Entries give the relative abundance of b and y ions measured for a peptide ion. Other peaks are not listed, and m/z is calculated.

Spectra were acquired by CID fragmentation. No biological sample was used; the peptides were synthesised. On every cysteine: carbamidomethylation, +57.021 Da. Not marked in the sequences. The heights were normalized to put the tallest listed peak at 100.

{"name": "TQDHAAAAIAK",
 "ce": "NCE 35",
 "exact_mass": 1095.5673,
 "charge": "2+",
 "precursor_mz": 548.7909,
 "MZ": [218.150, 230.114, 237.158, 272.676, 312.640, 331.234, 345.140, 348.159, 376.724, 383.678, 402.271, 434.238, 440.220, 473.308, 475.738, 482.199, 498.267, 544.345, 553.237, 615.382, 624.274, 695.311, 752.441, 766.348, 867.468, 879.432, 950.469],
 "relInt": [28, 25, 3, 3, 1, 13, 21, 2, 44, 5, 21, 57, 7, 26, 13, 30, 18, 8, 4, 65, 18, 15, 60, 40, 100, 100, 59],
 "label": ["y2", "b2", "y5(2+)", "y6(2+)", "b6(2+)", "y3", "b3", "b7(2+)", "y8(2+)", "b8(2+)", "y4", "y9(2+)", "b9(2+)", "y5", "b10(2+)", "b4", "y10(2+)", "y6", "b5", "y7", "b6", "b7", "y8", "b8", "y9", "b9", "b10"]}

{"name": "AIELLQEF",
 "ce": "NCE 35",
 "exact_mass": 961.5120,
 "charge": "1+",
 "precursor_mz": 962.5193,
 "MZ": [314.171, 423.187, 427.255, 536.271, 540.339, 649.356, 668.398, 778.398, 797.440],
 "relInt": [3, 5, 16, 5, 25, 10, 26, 8, 100],
 "label": ["b3", "y3", "b4", "y4", "b5", "y5", "b6", "y6", "b7"]}

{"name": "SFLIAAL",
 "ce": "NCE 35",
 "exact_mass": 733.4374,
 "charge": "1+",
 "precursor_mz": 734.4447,
 "MZ": [235.108, 348.192, 387.260, 461.276, 500.344, 532.313, 603.350],
 "relInt": [2, 8, 4, 15, 3, 36, 100],
 "label": ["b2", "b3", "y4", "b4", "y5", "b5", "b6"]}

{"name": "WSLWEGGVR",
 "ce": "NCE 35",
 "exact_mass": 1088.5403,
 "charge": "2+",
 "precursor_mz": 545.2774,
 "MZ": [175.119, 274.119, 331.209, 352.180, 387.203, 388.230, 408.722, 517.273, 573.282, 702.325, 703.352, 759.346, 816.367, 903.468, 915.436],
 "relInt": [7, 29, 11, 5, 9, 74, 10, 58, 11, 10, 100, 2, 99, 22, 4],
 "label": ["y1", "b2", "y3", "y6(2+)", "b3", "y4", "y7(2+)", "y5", "b4", "b5", "y6", "b6", "b7", "y8", "b8"]}